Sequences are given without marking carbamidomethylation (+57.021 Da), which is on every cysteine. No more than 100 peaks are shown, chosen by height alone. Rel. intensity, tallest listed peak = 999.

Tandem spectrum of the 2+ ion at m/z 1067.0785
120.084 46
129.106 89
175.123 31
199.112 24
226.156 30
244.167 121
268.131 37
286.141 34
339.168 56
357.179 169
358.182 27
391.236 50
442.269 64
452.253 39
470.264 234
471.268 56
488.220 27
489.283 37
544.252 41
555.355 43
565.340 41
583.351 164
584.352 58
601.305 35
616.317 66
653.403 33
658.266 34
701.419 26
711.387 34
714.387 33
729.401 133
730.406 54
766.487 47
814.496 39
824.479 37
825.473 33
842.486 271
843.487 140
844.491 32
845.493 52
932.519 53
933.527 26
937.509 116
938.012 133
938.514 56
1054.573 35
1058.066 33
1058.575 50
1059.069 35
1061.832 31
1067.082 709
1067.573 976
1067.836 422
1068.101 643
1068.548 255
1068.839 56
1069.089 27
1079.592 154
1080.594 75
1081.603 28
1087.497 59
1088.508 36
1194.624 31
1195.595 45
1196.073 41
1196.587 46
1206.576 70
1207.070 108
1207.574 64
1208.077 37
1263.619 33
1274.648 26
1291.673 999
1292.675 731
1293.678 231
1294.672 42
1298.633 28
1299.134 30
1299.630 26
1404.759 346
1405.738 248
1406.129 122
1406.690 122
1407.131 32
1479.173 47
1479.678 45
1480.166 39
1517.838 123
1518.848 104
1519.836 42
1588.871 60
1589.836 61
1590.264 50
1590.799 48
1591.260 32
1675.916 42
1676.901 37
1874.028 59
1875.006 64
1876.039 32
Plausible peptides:
1) KMPTSAILPDFSGSVISNIR (confidence 99%)
Error: +5.8 ppm
Share of listed intensity explained: 55%
Backbone bonds with an ion: 13 of 19
Protein match: Probable methyltransferase-like protein 25 (METTL25, Q8N6Q8)
Location: 271-290
Protein's organism: Homo sapiens
Neutral mass: 2132.142 Da
Residues whose order the peaks leave open: K1-M2, P3-T4, G13-S14, V15-I16, S17-I19
Peak labels: 1291.673 is y12, 1292.675 is y12 M+1, 1067.082 is prec 2+, 1404.759 is y13, 842.486 is b8, 470.264 is internal-PTSAI, 1293.678 is y12 M+2, 357.179 is internal-PTSA, 583.351 is internal-PTSAIL, 1079.592 is y10, 843.487 is b8 M+1, 938.012 is y18 2+ M+1, 729.401 is b7, 1517.838 is y14, 937.509 is y18 2+, 1518.848 is y14 M+1, 1080.594 is y10 M+1, 616.317 is b6, 1588.871 is y15, 1874.028 is y18, 584.352 is internal-PTSAIL M+1, 938.514 is y18 2+ M+2, 471.268 is y4-H2O, 730.406 is b7 M+1, 932.519 is y9, 845.493 is y8, 1058.575 is prec-NH3 2+, 120.084 is F immonium, 1294.672 is y12 M+3, 1675.916 is y16, 814.496 is a8, 268.131 is internal-PTS-H2O, 489.283 is y4, 824.479 is b8-H2O, 1059.069 is prec-NH3 2+ M+1, 1054.573 is b10, 286.141 is internal-PTS, 711.387 is b7-H2O, 1058.066 is prec-H2O 2+, 844.491 is b8 M+2, 1194.624 is y11, 175.123 is y1, 1081.603 is y10 M+2, 358.182 is internal-PTSA M+1, 933.527 is y9 M+1, 1274.648 is y12-NH3, 701.419 is y6

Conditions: Sample from Homo sapiens. Fragment ions were generated by HCD.